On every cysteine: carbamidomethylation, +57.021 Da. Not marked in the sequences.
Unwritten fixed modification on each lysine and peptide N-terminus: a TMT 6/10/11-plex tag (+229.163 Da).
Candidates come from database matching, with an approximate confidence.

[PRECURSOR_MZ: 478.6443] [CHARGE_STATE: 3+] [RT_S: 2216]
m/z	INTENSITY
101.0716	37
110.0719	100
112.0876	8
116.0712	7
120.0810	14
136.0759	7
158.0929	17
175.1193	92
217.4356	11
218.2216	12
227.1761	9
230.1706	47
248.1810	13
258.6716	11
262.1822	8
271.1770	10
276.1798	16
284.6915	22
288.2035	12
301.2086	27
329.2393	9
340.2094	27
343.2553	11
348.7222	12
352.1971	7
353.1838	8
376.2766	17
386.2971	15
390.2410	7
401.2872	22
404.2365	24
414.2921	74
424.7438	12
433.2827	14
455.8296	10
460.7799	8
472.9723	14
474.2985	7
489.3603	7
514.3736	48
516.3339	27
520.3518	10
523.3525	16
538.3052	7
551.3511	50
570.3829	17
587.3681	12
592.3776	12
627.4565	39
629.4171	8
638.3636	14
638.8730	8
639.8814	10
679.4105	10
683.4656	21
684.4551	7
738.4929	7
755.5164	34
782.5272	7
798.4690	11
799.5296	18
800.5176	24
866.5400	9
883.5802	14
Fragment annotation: 175.1193 = y1; 288.2035 = y2; 401.2872 = y3; 514.3736 = y4; 627.4565 = y5; 755.5164 = y6; 883.5802 = y7; 301.2086 = b1; 414.2921 = b2; 551.3511 = b3; 276.1798 = b3^2; 679.4105 = b4; 340.2094 = b4^2; 404.2365 = b5^2; 460.7799 = b6^2; 158.0929 = y1-17; 271.1770 = y2-17; 738.4929 = y6-17; 866.5400 = y7-17; 386.2971 = a2; 523.3525 = a3; 472.9723 = parent-17^3; 227.1761 = IL internal; 101.0716 = imm Q; 110.0719 = imm H; 112.0876 = imm R-17; 230.1706 = tag ion
Assignment: AIHQQILLLR
Match confidence: 0.99
Alternatives: n/a
Cleavages seen: 9 of 9; Organism: Rattus norvegicus; Stretches of unproven order: none

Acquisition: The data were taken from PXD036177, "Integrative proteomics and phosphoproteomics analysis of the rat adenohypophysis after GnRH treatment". Taxon: Rattus norvegicus. Sample conditions: material: adenohypophysis; multiplexed conditions: negative control and GnRH (gonadorelin) treated. Enzyme: trypsin. Recorded with HCD fragmentation (instrument: Q Exactive HF).